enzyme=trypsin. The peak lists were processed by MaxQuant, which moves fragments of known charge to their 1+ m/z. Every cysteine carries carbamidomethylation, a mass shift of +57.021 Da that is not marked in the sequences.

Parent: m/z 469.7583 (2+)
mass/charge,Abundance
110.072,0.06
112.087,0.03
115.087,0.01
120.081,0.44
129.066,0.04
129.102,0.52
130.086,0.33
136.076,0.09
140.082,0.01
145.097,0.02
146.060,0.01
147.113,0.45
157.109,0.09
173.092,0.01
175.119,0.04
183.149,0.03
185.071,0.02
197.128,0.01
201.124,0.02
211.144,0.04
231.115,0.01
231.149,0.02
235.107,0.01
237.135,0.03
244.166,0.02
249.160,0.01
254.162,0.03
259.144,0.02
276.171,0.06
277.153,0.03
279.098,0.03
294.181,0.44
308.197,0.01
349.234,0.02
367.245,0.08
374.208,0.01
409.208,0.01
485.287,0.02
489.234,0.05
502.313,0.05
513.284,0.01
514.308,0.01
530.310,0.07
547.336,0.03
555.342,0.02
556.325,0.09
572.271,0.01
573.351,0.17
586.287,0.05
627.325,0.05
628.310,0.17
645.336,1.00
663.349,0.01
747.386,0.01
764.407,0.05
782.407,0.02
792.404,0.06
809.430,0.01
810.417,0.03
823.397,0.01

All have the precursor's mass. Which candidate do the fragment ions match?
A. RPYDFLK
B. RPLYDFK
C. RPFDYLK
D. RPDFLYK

Candidate B, RPLYDFK.

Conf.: 99%
Peak labels:
- 112.09: imm R-NH3
- 120.08: imm F
- 129.10: y1-H2O+
- 130.09: y1-NH3+
- 136.08: imm Y
- 147.11: y1+
- 183.15: internal-PL-CO
- 211.14: internal-PL
- 237.14: b2-NH3+
- 254.16: b2+
- 276.17: y2-H2O+
- 277.15: y2-NH3+
- 279.10: internal-YD
- 294.18: y2+
- 349.23: b3-H2O+
- 367.25: b3+
- 374.21: internal-PLY
- 409.21: y3+
- 489.23: internal-PLYD
- 502.31: a4+
- 513.28: b4-NH3+
- 530.31: b4+
- 572.27: y4+
- 627.33: b5-H2O+
- 628.31: b5-NH3+
- 645.34: b5+
- 764.41: a6+
- 782.41: y6+
- 792.40: b6+